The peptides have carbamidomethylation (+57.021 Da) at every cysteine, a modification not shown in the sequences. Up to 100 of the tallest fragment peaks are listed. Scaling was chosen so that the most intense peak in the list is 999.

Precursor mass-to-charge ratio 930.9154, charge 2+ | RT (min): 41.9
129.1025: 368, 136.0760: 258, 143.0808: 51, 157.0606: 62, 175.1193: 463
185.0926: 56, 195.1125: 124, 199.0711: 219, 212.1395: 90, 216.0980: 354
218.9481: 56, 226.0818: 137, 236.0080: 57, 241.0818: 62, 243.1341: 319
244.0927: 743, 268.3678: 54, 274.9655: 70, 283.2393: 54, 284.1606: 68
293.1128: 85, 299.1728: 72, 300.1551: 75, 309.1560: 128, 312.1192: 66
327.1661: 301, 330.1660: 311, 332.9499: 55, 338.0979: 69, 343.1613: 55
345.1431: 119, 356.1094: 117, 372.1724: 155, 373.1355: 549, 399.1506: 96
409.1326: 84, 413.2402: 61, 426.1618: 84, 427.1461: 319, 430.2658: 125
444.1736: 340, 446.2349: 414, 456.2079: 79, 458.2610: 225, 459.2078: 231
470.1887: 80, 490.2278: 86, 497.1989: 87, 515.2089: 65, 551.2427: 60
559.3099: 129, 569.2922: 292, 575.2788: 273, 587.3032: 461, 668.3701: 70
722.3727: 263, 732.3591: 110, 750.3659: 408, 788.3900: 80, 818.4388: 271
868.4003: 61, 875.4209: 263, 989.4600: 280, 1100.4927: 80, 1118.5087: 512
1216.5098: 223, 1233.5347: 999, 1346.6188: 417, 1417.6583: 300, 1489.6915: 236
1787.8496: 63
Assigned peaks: 143.08 int(AA), 175.12 y1, 216.10 a2, 226.08 b2-H2O, 244.09 b2, 300.16 int(AID), 343.16 int(NVE), 345.14 a3, 356.11 b3-NH3, 373.14 b3, 426.16 b4-H2O, 427.15 b4-NH3, 444.17 b4, 446.23 y4, 497.20 b5-H2O, 515.21 b5, 551.24 y10-NH3(2+), 575.28 y5, 788.39 y7, 875.42 y8, 989.46 y9, 1100.49 y10-H2O, 1118.51 y10, 1216.51 y11-NH3, 1233.53 y11, 1346.62 y12, 1417.66 y13
Top candidate: NEEAAIDENSNVEAAER
Assignment confidence: confident, 99%
Competing matches: nothing close
Formula: C73H117N23O34
Mass error: +1.6 ppm
Share of listed intensity explained: 53%
Backbone bonds with an ion: 12 of 16
Protein match: Transcription factor SPN1 (SPN1, Q06505)
Order not shown by the fragments: N1-E2, N11-V12, A14-E16

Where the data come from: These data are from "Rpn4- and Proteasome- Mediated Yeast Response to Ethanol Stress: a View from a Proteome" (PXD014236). Sampled organism(s): Saccharomyces cerevisiae. Experimental condition: medium: YPD. The protein sample was treated with trypsin for digestion. The mass spectrometer was Q Exactive HF.